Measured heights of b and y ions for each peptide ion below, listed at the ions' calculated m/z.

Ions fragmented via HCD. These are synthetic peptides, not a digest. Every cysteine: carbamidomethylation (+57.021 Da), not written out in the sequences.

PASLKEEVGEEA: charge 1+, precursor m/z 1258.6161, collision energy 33
1) 169.097 (0.110) [b2]
2) 256.129 (0.440) [b3]
3) 369.213 (0.330) [b4]
4) 497.308 (0.420) [b5]
5) 626.351 (0.370) [b6]
6) 755.393 (0.940) [b7]
7) 854.462 (1.000) [b8]
8) 890.410 (0.270) [y8]
9) 911.483 (0.240) [b9]
10) 1003.494 (0.060) [y9]
11) 1040.526 (0.380) [b10]
12) 1090.526 (0.090) [y10]
13) 1161.563 (0.040) [y11]
14) 1169.568 (0.310) [b11]

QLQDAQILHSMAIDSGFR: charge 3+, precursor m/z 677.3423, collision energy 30
1) 175.119 (0.164) [y1]
2) 242.150 (0.312) [b2]
3) 370.208 (0.131) [b3]
4) 379.209 (0.033) [y3]
5) 466.241 (0.771) [y4]
6) 556.273 (0.066) [b5]
7) 560.764 (0.524) [y10 2+]
8) 581.268 (0.377) [y5]
9) 617.306 (0.229) [y11 2+]
10) 673.848 (0.279) [y12 2+]
11) 694.352 (0.262) [y6]
12) 737.877 (0.180) [y13 2+]
13) 765.389 (0.459) [y7]
14) 773.396 (0.639) [y14 2+]
15) 830.909 (1.000) [y15 2+]
16) 894.939 (0.524) [y16 2+]
17) 896.429 (0.344) [y8]
18) 951.481 (0.148) [y17 2+]
19) 983.461 (0.902) [y9]
20) 1120.520 (0.606) [y10]
21) 1233.604 (0.262) [y11]

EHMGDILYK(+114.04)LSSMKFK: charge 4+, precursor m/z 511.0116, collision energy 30
1) 147.113 (0.080) [y1]
2) 267.109 (0.100) [b2]
3) 294.181 (0.100) [y2]
4) 320.678 (0.020) [y5 2+]
5) 342.145 (0.010) [b6 2+]
6) 364.194 (0.030) [y6 2+]
7) 398.149 (0.050) [b3]
8) 415.894 (0.070) [y9 3+]
9) 420.736 (0.040) [y7 2+]
10) 422.276 (0.040) [y3]
11) 453.588 (0.090) [y10 3+]
12) 455.171 (0.020) [b4]
13) 491.283 (0.010) [y11 3+]
14) 541.805 (0.270) [y8 2+]
15) 553.317 (0.040) [y4]
16) 570.198 (0.380) [b5]
17) 592.312 (0.010) [y14 3+]
18) 623.337 (1.000) [y9 2+]
19) 640.349 (0.110) [y5]
20) 679.879 (0.260) [y10 2+]
21) 683.282 (0.600) [b6]
22) 727.381 (0.240) [y6]
23) 796.366 (0.100) [b7]
24) 822.445 (0.040) [y13 2+]
25) 840.465 (0.280) [y7]
26) 1082.603 (0.040) [y8]

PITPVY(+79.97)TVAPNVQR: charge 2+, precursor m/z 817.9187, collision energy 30
1) 175.119 (0.050) [y1]
2) 211.144 (0.270) [b2]
3) 303.178 (0.030) [y2]
4) 312.192 (0.310) [b3]
5) 402.246 (0.010) [y3]
6) 508.313 (0.020) [b5]
7) 613.342 (0.450) [y5]
8) 613.800 (0.020) [y10 2+]
9) 662.326 (1.000) [y11 2+]
10) 684.379 (0.320) [y6]
11) 712.850 (0.300) [y12 2+]
12) 751.343 (0.010) [b6]
13) 783.447 (0.120) [y7]
14) 884.495 (0.180) [y8]
15) 1022.496 (0.020) [b9]
16) 1127.525 (0.290) [y9]
17) 1226.593 (0.080) [y10]
18) 1323.646 (0.610) [y11]
19) 1424.693 (0.120) [y12]

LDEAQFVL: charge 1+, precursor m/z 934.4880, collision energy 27
1) 229.118 (0.450) [b2]
2) 358.161 (0.620) [b3]
3) 429.198 (0.720) [b4]
4) 506.297 (0.090) [y4]
5) 557.257 (0.750) [b5]
6) 704.325 (1.000) [b6]
7) 803.393 (0.640) [b7]

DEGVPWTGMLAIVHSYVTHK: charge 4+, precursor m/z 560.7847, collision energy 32
1) 147.113 (0.160) [y1]
2) 245.077 (0.760) [b2]
3) 284.172 (0.140) [y2]
4) 302.098 (0.750) [b3]
5) 385.219 (0.100) [y3]
6) 401.167 (0.360) [b4]
7) 436.225 (0.290) [y7 2+]
8) 484.288 (0.090) [y4]
9) 485.759 (0.240) [y8 2+]
10) 498.219 (0.140) [b5]
11) 542.301 (0.250) [y9 2+]
12) 577.819 (0.870) [y10 2+]
13) 613.991 (0.400) [y16 3+]
14) 634.362 (0.790) [y11 2+]
15) 647.351 (0.120) [y5]
16) 684.299 (0.150) [b6]
17) 699.882 (0.280) [y12 2+]
18) 728.392 (1.000) [y13 2+]
19) 734.383 (0.430) [y6]
20) 778.916 (0.670) [y14 2+]
21) 842.368 (0.110) [b8]
22) 871.442 (0.580) [y7]
23) 871.956 (0.120) [y15 2+]
24) 920.482 (0.160) [y16 2+]
25) 970.510 (0.460) [y8]
26) 973.408 (0.040) [b9]
27) 1083.595 (0.180) [y9]
28) 1154.632 (0.150) [y10]
29) 1267.716 (0.030) [y11]
30) 1398.756 (0.020) [y12]

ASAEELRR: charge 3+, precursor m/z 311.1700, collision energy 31
1) 159.076 (0.240) [b2]
2) 175.119 (0.590) [y1]
3) 222.656 (0.210) [y3 2+]
4) 287.177 (0.220) [y4 2+]
5) 331.220 (0.040) [y2]
6) 351.698 (0.270) [y5 2+]
7) 387.217 (0.730) [y6 2+]
8) 430.733 (1.000) [y7 2+]
9) 573.347 (0.050) [y4]
10) 702.389 (0.040) [y5]

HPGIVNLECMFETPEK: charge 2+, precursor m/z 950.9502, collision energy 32
1) 147.113 (0.150) [y1]
2) 235.119 (1.000) [b2]
3) 276.155 (0.090) [y2]
4) 292.140 (0.040) [b3]
5) 373.208 (0.810) [y3]
6) 405.224 (0.040) [b4]
7) 474.256 (0.270) [y4]
8) 504.293 (0.040) [b5]
9) 510.750 (0.020) [b9 2+]
10) 576.270 (0.010) [b10 2+]
11) 603.298 (0.060) [y5]
12) 618.336 (0.020) [b6]
13) 731.420 (0.030) [b7]
14) 750.367 (0.060) [y6]
15) 860.462 (0.040) [b8]
16) 881.407 (0.030) [y7]
17) 882.421 (0.140) [y15 2+]
18) 1020.493 (0.040) [b9]
19) 1041.438 (0.070) [y8]
20) 1151.534 (0.050) [b10]
21) 1170.481 (0.080) [y9]
22) 1283.565 (0.040) [y10]
23) 1298.602 (0.030) [b11]
24) 1397.608 (0.090) [y11]
25) 1427.645 (0.040) [b12]
26) 1496.676 (0.060) [y12]
27) 1528.692 (0.040) [b13]
28) 1609.760 (0.010) [y13]
29) 1666.781 (0.110) [y14]
30) 1763.834 (0.030) [y15]